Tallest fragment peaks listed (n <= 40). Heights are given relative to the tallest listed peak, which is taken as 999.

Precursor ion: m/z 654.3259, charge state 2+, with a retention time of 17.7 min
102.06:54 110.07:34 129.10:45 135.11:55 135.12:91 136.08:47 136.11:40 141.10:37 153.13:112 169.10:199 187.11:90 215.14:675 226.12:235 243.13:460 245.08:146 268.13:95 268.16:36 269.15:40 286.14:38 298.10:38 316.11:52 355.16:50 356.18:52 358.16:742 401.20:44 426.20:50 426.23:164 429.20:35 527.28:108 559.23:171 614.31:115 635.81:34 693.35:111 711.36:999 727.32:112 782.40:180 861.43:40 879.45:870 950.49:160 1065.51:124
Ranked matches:
- IEDAPAPSTSADK[+6.0201], 99%
Precursor mass error: +1.9 ppm | Intensity explained: 89% | Bond coverage: 10 of 12 | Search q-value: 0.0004 | Source protein: Nuclear autoantigenic sperm protein (Nasp, Q99MD9) | Residues: 21-33 | Taxon: Mus musculus | Order not fixed by the main ion series: I1-E2, S10-A11
Peak labels:
ion	m/z
y(1)	153.13
y(2)	268.16
y(4)	426.23
y(5)	527.28
y(6)	614.31
y(7)	711.36
y(7)^2	356.18
y(8)	782.40
y(9)	879.45
y(10)	950.49
y(11)	1065.51
b(2)	243.13
b(3)	358.16
b(4)	429.20
y(1)-18	135.12
y(1)-17	136.11
y(7)-18	693.35
y(9)-18	861.43
a(2)	215.14
a(4)	401.20
internal AP-28	141.10
internal AP	169.10
internal ED	245.08
internal PST-18	268.13
internal PST	286.14
internal EDA-18	298.10
internal EDA	316.11
internal DAPA	355.16
internal PSTSAD	559.23
imm E	102.06

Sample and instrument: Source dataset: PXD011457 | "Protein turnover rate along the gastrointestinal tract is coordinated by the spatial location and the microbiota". organism=Mus musculus. Recorded for this sample: treatment: germ-free. Proteolysis was carried out with trypsin. Fragmentation was carried out by HCD.